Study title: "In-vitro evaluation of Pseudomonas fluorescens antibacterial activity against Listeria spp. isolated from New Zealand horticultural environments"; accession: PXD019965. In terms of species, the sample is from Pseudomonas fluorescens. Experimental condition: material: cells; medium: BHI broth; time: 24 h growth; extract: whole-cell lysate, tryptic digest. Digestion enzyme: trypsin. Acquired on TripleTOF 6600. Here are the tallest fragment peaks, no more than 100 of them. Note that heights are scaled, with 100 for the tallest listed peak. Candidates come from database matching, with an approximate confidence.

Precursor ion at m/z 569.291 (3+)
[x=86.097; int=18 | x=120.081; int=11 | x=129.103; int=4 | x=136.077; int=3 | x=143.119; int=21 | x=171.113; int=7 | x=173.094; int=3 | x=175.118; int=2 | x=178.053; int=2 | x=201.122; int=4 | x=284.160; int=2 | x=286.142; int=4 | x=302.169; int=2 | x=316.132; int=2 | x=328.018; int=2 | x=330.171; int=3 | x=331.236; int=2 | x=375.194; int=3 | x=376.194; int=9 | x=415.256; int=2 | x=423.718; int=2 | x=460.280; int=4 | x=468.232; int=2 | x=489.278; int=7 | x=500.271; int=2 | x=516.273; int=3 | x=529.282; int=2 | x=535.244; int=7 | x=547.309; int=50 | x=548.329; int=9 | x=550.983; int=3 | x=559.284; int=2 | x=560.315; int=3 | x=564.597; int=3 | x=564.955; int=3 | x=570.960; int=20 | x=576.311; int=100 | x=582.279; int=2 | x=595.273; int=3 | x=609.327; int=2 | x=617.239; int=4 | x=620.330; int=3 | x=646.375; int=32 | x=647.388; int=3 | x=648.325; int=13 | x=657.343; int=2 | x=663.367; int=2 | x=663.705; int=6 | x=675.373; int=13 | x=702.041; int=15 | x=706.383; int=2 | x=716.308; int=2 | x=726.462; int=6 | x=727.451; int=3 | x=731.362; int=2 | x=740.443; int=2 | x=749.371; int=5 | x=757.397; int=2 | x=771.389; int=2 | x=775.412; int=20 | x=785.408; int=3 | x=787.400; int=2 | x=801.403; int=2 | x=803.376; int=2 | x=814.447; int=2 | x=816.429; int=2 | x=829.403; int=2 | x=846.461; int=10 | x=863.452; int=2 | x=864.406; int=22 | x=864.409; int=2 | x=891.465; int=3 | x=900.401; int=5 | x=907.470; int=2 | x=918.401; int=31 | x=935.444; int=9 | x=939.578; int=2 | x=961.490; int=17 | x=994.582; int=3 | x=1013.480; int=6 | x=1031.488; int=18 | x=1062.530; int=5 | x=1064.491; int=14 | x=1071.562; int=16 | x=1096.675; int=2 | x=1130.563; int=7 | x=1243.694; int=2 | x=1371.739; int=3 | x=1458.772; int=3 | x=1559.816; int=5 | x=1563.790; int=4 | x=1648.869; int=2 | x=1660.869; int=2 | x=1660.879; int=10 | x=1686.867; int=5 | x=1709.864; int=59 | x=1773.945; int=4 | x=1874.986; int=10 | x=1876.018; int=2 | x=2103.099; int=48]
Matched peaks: imm(L/I) (86.097), y_1 (175.118), b_3-18 (284.160), b_3 (302.169), y_3 (376.194), b_4 (415.256), y_4 (489.278), y_5-17 (559.284), y_5 (576.311), y_6 (675.373), b_8 (803.376), b_9-18 (900.401), b_9 (918.401), b_10-18 (1013.480), b_10 (1031.488), b_11 (1130.563)
Leading candidate: TTVLTDDGDLVSLSNR
Assignment confidence: very strong
Modifications: none
Molecular formula: C70H120N20O29
Theoretical neutral mass: 1704.8530 Da
Share of listed intensity explained: 27%
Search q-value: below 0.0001
Apparently also in the isolation window: GLDITLTTTAKNDDEGRALLR/4 at m/z 569.06, with b_2 (171.113), b_3 (286.142), b_5 (500.271), y_13 (1458.772), y_14 (1559.816), y_15 (1660.869), y_16 (1773.945), y_17 (1874.986), y_19 (2103.099)